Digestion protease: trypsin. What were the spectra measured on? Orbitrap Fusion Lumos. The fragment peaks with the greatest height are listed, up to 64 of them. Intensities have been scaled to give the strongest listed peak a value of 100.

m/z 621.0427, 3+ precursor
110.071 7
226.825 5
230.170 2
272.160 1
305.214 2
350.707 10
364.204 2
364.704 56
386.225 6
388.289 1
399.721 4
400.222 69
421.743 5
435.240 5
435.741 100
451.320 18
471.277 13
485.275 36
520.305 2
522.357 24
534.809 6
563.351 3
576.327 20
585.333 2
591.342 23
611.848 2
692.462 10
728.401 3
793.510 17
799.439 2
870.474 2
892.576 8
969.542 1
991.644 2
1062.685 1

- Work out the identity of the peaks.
  435.741 [b7^2+] | 400.222 [b6^2+] | 364.704 [b5^2+] | 485.275 [b8^2+] | 522.357 [y2] | 591.342 [b4] | 576.327 [b10-H2O^2+] | 451.320 [y1] | 793.510 [y5] | 692.462 [y4] | 892.576 [y6] | 110.071 [H immonium] | 534.809 [b9^2+] | 728.401 [b5] | 585.333 [b10^2+] | 870.474 [b7] | 991.644 [y7] | 305.214 [intact tag] | 611.848 [b11-H2O^2+] | 799.439 [b6] | 520.305 [b3] | 969.542 [b8] | 1062.685 [y8] | 272.160 [VTA internal]

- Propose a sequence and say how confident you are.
  [TMTpro]-TGGAHAAVVTAVAK[TMTpro] (near certain, 99%)

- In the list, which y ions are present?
  y1, y2, y4, y5, y6, y7 and y8.

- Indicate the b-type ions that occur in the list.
  b3, b4, b5, b6, b7, b8, b9 and b10.

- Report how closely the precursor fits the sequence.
  Error -0.8 ppm vs. calculated m/z 621.0432.